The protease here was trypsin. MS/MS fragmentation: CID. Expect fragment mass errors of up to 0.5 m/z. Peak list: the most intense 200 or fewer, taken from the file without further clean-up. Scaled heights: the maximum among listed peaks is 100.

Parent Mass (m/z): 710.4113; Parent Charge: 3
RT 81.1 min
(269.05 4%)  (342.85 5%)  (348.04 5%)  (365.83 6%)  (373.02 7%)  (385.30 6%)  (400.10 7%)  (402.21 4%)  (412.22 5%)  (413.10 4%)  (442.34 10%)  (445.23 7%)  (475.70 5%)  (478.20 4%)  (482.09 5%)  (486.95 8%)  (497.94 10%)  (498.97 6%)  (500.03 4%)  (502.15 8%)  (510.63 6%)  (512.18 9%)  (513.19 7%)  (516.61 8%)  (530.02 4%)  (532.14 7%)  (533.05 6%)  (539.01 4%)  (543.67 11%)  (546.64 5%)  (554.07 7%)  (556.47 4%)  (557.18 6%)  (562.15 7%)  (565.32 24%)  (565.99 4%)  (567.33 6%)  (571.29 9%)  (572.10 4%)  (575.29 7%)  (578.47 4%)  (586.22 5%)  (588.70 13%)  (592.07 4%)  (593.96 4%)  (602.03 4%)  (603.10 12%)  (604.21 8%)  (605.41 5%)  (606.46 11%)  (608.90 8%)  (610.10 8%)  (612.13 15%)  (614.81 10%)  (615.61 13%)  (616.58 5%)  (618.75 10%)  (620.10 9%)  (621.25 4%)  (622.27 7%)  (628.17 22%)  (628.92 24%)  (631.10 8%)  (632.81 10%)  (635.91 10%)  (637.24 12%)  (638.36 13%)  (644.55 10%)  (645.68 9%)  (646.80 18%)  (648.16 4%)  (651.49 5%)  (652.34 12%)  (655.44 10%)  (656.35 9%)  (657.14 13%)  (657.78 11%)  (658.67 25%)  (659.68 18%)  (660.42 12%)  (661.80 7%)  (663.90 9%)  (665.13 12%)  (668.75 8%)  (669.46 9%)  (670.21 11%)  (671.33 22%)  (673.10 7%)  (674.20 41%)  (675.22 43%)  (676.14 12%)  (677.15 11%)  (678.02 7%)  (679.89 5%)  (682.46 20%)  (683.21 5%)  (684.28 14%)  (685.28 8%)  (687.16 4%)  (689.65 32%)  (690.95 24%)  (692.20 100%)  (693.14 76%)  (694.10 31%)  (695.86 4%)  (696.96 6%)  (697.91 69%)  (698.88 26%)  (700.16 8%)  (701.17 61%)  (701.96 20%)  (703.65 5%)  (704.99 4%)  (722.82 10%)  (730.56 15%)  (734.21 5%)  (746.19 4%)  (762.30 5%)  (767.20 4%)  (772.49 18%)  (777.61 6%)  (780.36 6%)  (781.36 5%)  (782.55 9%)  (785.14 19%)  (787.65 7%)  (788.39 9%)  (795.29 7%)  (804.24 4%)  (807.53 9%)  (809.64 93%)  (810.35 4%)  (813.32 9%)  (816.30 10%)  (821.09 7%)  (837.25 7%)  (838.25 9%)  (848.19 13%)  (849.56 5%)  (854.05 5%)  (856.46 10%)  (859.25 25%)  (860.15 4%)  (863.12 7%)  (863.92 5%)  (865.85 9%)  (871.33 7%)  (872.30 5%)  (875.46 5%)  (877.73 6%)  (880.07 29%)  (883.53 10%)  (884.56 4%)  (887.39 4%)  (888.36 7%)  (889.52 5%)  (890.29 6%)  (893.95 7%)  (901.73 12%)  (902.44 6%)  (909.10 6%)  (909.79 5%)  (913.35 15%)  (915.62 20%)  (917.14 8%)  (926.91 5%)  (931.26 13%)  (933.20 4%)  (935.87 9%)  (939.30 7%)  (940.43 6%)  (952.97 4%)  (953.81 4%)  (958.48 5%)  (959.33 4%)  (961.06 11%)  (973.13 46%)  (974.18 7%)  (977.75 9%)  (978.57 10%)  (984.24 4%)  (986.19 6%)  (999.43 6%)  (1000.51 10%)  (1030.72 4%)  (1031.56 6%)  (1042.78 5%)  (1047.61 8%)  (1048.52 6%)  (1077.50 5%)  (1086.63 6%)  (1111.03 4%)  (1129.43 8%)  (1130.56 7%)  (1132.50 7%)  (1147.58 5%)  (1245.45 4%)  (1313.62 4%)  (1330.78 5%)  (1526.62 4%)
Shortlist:
* ALDLVYLLVNDTNVKPLTK [very high, 99%]
Mods: none; Theoretical neutral mass: 2128.2144 Da; Precursor error: -1.1 ppm; Share of listed intensity explained: 18%; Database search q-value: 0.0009; Neutral mass: 2128.212 Da; Order not shown by the fragments: A1-L2, N10-D11, K15-K19
Interpreted peaks: b5 512.18; y10++ 565.32; y11++ 614.81; b11++ 615.61; y12++ 671.33; b6 675.22; b6 M+1 676.14; b13++ 722.82; b14++ 772.49; b7 788.39; y14++ 809.64; y15++ 859.25; b8-H2O or y8-NH3 883.53; b8 901.73; y16++ 915.62; y17++ 973.13; b9 1000.51; y10 1129.43; y10 M+1 1130.56; b12 1330.78